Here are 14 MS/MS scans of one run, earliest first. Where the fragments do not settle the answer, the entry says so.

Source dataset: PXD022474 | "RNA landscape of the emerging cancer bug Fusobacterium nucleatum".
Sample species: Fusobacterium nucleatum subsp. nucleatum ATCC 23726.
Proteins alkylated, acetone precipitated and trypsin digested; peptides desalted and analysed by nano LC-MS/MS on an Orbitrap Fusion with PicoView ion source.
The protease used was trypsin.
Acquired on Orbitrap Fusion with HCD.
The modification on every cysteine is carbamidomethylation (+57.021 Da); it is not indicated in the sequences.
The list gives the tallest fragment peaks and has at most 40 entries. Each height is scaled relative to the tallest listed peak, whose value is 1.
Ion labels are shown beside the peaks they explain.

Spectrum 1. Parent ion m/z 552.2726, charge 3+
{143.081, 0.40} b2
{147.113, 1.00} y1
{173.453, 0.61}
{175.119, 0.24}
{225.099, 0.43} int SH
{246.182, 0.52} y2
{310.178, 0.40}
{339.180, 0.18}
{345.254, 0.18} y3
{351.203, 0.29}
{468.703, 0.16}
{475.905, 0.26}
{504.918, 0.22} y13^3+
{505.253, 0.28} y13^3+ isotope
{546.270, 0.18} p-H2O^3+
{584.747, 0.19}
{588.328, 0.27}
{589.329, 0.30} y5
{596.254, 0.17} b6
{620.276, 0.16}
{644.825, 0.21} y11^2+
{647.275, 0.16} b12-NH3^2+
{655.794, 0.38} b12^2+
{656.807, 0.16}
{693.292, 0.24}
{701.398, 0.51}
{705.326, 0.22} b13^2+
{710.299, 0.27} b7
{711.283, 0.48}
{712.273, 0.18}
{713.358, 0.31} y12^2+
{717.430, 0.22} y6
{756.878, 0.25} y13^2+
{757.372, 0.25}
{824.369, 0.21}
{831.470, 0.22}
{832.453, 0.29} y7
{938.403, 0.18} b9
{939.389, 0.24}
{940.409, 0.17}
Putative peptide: AASHNDNLDKN(deam)EVVK (fairly high); else AASHNDN(deam)LDKNEVVK (very low)
The doubt is over which residue is modified.
Mods: deamidation on N11

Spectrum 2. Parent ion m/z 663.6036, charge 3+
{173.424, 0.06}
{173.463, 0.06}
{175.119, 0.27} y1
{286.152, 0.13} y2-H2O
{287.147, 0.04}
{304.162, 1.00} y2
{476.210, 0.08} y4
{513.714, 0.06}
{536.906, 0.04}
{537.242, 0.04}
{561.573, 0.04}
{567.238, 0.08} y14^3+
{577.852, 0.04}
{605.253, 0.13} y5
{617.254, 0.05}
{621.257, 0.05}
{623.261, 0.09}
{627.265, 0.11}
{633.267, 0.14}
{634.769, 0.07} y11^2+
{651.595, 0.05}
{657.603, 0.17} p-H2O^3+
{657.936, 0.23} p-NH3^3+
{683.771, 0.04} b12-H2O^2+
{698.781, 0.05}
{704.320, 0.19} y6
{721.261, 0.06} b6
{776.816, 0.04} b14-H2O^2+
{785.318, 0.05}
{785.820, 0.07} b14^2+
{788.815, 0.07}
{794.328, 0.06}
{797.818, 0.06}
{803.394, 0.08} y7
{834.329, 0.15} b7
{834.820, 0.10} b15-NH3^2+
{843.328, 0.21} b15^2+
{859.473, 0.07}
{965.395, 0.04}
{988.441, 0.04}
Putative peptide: SSDCRDLENAVVEGDER with a calcium ion in place of two protons (+37.947 Da); the site is not settled (fairly high)

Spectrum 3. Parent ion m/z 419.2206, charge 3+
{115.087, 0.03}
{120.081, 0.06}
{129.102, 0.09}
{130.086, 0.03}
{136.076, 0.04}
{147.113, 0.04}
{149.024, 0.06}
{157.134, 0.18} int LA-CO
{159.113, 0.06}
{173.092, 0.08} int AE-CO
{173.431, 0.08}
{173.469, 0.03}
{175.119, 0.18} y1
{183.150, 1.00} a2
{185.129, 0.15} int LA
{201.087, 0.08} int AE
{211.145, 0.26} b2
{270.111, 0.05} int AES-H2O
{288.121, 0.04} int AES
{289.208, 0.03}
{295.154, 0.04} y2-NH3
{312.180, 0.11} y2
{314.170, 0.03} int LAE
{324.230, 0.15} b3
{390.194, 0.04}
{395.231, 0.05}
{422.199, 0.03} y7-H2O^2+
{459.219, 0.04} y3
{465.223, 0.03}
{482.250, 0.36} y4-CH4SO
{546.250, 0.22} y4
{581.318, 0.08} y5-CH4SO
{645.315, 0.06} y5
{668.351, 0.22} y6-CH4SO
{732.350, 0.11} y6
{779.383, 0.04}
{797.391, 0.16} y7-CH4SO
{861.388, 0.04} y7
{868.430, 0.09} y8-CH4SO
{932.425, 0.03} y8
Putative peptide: (+26)-AILAESVSM(ox)HR (medium)

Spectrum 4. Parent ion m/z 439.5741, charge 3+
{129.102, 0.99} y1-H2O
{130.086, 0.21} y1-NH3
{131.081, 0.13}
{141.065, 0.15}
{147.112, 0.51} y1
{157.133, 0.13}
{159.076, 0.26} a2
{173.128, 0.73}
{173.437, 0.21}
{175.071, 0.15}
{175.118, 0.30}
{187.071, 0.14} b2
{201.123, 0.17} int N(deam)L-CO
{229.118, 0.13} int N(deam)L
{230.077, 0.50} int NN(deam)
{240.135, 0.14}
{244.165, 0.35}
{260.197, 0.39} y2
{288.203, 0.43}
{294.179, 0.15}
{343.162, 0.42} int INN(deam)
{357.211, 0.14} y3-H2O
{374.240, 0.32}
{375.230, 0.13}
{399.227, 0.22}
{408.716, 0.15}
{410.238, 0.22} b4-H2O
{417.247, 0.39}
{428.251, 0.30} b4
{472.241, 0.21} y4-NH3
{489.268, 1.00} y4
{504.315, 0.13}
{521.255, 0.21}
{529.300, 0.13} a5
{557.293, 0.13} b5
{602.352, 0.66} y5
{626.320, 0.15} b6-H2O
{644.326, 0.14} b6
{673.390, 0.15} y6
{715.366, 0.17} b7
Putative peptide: GEKLESAINN(deam)LK (medium); else GEKLESAIN(deam)NLK (very low)
The doubt is over which residue is modified.

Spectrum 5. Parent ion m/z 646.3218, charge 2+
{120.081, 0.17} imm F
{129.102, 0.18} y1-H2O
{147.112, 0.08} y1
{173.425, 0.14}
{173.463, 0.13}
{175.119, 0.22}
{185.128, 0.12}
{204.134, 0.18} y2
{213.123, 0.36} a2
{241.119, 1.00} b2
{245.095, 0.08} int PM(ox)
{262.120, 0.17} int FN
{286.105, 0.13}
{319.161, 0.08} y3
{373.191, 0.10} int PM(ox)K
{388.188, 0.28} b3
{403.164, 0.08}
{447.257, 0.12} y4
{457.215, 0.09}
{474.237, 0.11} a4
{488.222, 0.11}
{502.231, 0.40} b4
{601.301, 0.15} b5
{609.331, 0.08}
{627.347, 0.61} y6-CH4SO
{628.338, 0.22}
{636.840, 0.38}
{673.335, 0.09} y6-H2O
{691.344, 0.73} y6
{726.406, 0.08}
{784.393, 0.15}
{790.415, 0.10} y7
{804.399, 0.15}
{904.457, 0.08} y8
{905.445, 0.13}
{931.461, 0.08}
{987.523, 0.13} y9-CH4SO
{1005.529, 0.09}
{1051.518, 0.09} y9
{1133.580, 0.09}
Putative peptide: (+26)-VDFNVPM(ox)KDGK (fairly high)
Mods: an acetaldehyde adduct on the N-terminus and oxidation on M7
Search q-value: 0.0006

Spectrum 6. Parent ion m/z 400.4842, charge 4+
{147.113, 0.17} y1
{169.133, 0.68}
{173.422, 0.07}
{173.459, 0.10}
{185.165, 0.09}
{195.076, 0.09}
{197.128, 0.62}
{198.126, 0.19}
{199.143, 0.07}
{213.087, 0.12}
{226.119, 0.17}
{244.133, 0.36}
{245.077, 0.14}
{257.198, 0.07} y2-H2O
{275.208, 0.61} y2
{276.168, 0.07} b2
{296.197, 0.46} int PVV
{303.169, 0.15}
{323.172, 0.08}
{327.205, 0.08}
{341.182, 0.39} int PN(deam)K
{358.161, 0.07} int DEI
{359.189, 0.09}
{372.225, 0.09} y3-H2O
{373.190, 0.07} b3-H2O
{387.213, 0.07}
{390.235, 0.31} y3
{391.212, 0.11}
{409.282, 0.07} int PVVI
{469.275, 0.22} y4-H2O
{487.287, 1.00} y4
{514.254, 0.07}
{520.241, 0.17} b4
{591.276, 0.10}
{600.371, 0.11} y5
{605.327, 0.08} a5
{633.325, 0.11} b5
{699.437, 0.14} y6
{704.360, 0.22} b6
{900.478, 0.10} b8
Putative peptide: FKDEIAPVVIPN(deam)KK (high)
Mods: deamidation on N12
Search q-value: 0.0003

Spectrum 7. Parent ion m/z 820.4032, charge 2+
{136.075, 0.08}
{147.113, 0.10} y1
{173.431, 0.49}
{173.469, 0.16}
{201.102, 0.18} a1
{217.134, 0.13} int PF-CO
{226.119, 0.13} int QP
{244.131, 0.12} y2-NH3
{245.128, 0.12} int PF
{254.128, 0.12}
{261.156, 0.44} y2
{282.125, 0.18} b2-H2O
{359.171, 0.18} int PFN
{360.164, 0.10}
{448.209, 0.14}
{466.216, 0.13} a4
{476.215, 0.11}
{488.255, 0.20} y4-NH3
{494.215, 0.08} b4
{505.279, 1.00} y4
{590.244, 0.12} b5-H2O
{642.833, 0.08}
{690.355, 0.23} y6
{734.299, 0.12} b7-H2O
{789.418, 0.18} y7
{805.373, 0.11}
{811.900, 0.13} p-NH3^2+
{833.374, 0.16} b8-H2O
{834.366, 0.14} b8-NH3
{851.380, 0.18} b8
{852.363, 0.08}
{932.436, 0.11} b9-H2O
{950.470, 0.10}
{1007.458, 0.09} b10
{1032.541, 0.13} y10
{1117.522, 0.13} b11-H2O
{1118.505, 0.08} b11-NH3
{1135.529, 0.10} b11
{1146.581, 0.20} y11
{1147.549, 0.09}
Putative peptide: (ac)-WAGHNSGVVGQPFNK (fairly high)
Mods: acetylation on the N-terminus
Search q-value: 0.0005

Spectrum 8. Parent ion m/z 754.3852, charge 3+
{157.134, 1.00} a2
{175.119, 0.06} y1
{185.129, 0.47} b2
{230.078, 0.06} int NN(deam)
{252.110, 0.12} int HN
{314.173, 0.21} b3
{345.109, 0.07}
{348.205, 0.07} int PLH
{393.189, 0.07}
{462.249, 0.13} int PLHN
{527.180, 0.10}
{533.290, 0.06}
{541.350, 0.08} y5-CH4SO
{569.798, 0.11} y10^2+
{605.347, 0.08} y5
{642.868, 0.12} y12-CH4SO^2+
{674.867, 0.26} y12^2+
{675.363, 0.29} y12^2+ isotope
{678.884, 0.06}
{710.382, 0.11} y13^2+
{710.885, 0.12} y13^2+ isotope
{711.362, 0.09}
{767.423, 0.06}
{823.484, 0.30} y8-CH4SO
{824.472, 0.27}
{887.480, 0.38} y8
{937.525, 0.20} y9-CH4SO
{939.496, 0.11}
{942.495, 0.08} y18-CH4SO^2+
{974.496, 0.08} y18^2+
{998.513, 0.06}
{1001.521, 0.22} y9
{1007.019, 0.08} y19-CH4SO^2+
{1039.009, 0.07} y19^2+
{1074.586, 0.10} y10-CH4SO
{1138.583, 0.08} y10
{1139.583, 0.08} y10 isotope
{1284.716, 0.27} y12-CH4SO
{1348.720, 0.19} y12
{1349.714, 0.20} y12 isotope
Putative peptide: AIEANN(deam)DLAPLHNPANLM(ox)GIR (low); else AIEAN(deam)NDLAPLHNPANLM(ox)GIR (low)
The doubt is over which residue is modified.

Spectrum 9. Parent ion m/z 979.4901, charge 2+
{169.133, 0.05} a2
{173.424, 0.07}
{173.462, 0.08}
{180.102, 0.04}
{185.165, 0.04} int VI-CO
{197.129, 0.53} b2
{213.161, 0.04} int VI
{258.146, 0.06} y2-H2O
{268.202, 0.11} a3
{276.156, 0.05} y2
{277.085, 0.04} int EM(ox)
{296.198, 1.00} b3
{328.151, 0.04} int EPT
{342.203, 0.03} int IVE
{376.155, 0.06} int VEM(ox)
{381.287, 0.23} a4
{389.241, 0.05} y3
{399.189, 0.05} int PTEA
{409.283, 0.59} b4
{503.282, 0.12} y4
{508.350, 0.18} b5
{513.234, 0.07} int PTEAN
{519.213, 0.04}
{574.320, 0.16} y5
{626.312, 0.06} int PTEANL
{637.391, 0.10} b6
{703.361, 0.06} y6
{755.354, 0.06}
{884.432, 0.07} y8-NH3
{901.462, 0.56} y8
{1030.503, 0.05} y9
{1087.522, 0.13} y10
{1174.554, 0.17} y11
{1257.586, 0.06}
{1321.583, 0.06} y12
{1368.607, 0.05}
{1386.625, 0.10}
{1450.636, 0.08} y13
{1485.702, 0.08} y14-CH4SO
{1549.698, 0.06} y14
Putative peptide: (+26)-LGVIVEM(ox)SGEPTEANLEK (fairly high)
Mods: an acetaldehyde adduct on the N-terminus and oxidation on M7
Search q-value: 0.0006

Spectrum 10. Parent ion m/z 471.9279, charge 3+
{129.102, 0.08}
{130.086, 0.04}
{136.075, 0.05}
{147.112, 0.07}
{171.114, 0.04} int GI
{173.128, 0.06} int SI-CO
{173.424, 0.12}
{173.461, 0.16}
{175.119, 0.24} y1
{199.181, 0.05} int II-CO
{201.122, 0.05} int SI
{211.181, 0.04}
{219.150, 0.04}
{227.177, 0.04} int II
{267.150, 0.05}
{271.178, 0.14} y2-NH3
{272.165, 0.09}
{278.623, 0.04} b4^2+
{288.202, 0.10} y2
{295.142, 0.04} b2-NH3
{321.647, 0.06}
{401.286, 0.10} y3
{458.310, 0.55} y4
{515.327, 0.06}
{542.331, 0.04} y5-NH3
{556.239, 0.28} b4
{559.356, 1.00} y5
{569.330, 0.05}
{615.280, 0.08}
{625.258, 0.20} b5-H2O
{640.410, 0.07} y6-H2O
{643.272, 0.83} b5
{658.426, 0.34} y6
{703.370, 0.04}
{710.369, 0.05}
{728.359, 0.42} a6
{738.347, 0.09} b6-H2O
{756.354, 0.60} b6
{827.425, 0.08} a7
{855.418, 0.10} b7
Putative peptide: (+26)-EREDSIVTGIIR (fairly high)
Mods: an acetaldehyde adduct on the N-terminus
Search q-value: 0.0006

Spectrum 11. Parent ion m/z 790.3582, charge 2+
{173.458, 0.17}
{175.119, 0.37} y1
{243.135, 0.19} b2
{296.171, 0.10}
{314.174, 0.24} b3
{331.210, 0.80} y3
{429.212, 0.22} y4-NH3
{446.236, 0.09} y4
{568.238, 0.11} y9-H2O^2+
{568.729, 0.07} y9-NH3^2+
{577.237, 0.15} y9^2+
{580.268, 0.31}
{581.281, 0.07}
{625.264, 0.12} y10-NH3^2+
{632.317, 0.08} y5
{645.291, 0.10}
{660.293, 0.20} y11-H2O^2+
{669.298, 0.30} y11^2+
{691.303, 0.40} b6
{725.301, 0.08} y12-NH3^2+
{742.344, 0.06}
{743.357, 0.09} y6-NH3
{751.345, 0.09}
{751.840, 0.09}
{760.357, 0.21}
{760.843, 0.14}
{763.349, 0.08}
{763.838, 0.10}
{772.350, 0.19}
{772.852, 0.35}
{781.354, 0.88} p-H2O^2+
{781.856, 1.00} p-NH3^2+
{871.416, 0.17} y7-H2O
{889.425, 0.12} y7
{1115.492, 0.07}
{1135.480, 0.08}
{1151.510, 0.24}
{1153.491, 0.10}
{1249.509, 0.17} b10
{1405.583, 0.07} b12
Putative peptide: LEALPEEQWDGVR + a calcium ion in place of two protons (+37.947 Da) (site open) (fairly high)

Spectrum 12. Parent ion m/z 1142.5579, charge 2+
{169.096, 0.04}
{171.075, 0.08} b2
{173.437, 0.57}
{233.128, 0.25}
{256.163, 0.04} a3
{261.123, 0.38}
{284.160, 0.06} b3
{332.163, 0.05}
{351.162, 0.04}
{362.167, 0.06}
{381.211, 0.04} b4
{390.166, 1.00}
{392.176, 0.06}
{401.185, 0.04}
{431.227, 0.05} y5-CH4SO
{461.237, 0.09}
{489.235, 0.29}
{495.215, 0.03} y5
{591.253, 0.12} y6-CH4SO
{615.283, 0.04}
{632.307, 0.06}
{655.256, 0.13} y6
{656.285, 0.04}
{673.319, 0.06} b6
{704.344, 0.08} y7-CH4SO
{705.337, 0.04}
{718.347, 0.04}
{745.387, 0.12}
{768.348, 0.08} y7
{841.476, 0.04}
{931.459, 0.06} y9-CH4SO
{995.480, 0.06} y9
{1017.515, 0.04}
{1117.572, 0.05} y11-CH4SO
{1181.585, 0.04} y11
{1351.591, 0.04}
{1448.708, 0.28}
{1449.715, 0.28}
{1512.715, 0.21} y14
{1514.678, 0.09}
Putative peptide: (ac)-AGIPYEVPAYSVNIICGSGM(ox)K (medium)

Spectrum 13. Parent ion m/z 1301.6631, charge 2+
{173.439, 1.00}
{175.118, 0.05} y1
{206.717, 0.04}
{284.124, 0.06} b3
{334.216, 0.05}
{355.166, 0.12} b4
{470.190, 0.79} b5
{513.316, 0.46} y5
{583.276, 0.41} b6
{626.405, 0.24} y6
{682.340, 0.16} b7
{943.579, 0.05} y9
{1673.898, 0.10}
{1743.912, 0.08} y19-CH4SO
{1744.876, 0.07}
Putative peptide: (+26)-AGEADLVIAGGTESM(ox)SGAGFILPGAIR (low)

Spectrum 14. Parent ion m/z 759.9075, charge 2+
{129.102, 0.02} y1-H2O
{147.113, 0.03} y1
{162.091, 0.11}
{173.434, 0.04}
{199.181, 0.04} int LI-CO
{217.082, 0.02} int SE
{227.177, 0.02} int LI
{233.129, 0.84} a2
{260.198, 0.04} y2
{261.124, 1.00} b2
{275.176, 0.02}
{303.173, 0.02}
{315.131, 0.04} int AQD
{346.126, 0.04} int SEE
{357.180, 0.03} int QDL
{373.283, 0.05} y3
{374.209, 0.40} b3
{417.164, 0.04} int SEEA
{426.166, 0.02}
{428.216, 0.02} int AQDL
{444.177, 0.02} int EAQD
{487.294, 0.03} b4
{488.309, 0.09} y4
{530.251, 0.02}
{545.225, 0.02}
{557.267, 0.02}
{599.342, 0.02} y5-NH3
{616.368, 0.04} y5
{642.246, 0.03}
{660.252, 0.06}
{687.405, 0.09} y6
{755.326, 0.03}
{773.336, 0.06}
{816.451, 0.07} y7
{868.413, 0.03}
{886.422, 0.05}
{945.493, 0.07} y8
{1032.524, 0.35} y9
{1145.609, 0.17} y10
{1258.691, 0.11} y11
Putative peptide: (+26)-AYLISEEAQDLLK (fairly high)
Mods: an acetaldehyde adduct on the N-terminus
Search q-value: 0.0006